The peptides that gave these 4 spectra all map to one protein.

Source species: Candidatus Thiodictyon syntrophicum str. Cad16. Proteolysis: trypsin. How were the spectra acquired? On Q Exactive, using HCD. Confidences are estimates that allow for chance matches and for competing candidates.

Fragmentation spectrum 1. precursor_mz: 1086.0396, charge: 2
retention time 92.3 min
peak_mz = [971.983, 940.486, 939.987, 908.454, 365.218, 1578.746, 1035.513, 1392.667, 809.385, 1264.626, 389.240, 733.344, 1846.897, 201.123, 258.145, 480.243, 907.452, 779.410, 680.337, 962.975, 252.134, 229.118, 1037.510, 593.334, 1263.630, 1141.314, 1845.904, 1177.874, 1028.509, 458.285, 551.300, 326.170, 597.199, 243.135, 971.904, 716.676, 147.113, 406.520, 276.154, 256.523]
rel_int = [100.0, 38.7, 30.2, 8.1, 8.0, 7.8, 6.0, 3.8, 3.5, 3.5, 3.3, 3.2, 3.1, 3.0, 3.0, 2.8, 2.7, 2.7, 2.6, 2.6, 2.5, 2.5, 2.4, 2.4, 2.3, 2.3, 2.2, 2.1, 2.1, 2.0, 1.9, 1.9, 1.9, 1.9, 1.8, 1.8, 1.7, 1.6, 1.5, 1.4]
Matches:
  DLPPGLWEEVQAQM[Oxidation]TALEK - 99%
Ions assigned: 147.113 = y1 +K | 276.154 = y2 +E | 389.240 = y3 +L | 907.452 = y8 | 1035.513 = y9 +Q | 1263.630 = y11 +EV | 1392.667 = y12 +E | 1578.746 = y13 +W | 1845.904 = y16 +PGL | 971.983 = y17++ +P | 1028.509 = y18++ +L | 229.118 = b2 +DL | 326.170 = b3 +P | 480.243 = b5 +PG | 593.334 = b6 +L | 779.410 = b7 +W | 908.454 = b8 +E | 1037.510 = b9 +E | 1264.626 = b11 +VQ | 258.145 = y2-H2O | 939.987 = y17-CH4SO++ | 962.975 = y17-H2O++ | 201.123 = a2 | 243.135 = LE internal | 252.134 = PPG internal | 365.218 = LPPG internal | 551.300 = PPGLW internal | 680.337 = PPGLWE internal | 940.486 = y17-CH4SO++ isotope | 1846.897 = y16 isotope

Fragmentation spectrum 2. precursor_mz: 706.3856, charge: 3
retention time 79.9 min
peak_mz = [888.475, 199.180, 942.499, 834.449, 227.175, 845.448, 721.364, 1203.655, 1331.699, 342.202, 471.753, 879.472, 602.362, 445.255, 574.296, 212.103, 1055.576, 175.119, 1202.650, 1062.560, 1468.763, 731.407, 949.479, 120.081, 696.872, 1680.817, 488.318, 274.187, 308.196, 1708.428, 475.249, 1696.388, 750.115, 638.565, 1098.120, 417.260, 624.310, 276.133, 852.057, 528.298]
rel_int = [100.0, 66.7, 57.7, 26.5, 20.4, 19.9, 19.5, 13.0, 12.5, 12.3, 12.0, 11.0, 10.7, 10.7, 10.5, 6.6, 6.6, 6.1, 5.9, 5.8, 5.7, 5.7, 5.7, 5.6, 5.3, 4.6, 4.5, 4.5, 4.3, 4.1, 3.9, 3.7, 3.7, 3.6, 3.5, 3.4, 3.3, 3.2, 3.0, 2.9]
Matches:
  LLDPPIHEFLPNENTLVR - 99%
Ions assigned: 175.119 = y1 +R | 274.187 = y2 +V | 488.318 = y4 +TL | 602.362 = y5 +N | 731.407 = y6 +E | 845.448 = y7 +N | 942.499 = y8 +P | 471.753 = y8++ | 1055.576 = y9 +L | 528.298 = y9++ | 1202.650 = y10 +F | 1331.699 = y11 +E | 1468.763 = y12 +H | 888.475 = y15++ +PPI | 227.175 = b2 +LL | 342.202 = b3 +D | 1062.560 = b9 | 879.472 = y15-H2O++ | 199.180 = a2 | 212.103 = PN internal | 308.196 = PPI internal | 445.255 = PPIH internal | 574.296 = PPIHE internal | 624.310 = PIHEF internal | 721.364 = PPIHEF internal | 120.081 = imm. F

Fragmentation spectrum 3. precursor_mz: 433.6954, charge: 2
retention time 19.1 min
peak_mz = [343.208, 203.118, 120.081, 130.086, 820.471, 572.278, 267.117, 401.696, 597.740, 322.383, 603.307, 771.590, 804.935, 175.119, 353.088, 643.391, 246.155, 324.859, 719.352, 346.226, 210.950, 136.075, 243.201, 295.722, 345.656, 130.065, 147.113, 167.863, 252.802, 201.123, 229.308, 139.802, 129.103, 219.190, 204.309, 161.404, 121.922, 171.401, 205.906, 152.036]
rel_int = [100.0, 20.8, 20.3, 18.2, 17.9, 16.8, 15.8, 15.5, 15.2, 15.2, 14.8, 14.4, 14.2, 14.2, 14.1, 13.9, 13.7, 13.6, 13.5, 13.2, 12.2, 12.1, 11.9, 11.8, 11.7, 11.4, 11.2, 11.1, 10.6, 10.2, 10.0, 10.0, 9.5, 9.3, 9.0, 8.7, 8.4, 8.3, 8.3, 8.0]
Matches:
  M[Oxidation]FNDPAR - 99%
Ions assigned: 175.119 = y1 +R | 246.155 = y2 +A | 343.208 = y3 +P | 572.278 = y5 +ND | 719.352 = y6 +F | 267.117 = a2 | 401.696 = precursor-CH4SO++ | 120.081 = imm. F

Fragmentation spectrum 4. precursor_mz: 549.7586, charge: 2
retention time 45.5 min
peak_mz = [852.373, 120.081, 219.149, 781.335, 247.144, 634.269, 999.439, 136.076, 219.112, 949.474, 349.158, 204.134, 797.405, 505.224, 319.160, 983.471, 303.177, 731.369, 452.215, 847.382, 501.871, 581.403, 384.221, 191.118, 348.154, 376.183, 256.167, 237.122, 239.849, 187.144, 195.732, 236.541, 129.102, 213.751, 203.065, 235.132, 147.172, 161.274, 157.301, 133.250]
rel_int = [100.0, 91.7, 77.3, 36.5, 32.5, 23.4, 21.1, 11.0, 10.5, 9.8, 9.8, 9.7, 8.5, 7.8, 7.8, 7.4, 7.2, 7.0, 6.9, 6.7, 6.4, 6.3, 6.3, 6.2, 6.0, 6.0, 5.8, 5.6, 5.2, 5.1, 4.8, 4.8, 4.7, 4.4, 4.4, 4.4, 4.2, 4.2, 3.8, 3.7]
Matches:
  VFAFEEGDGK - 99%
Ions assigned: 204.134 = y2 +GK | 319.160 = y3 +D | 376.183 = y4 +G | 505.224 = y5 +E | 634.269 = y6 +E | 781.335 = y7 +F | 852.373 = y8 +A | 999.439 = y9 +F | 247.144 = b2 +VF | 129.102 = y1-H2O | 219.149 = a2 | 191.118 = FA-CO internal | 219.112 = FA internal | 348.154 = AFE internal | 120.081 = imm. F

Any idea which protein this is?
Pyruvate, phosphate dikinase (THSYN_04510, A0A2K8U4G1).

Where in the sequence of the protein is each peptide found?
VFAFEEGDGK (9-18), DLPPGLWEEVQAQMTALEK (61-79), MFNDPAR (570-576), LLDPPIHEFLPNENTLVR (623-640).

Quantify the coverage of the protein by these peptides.
Coverage 6% (54/925 residues).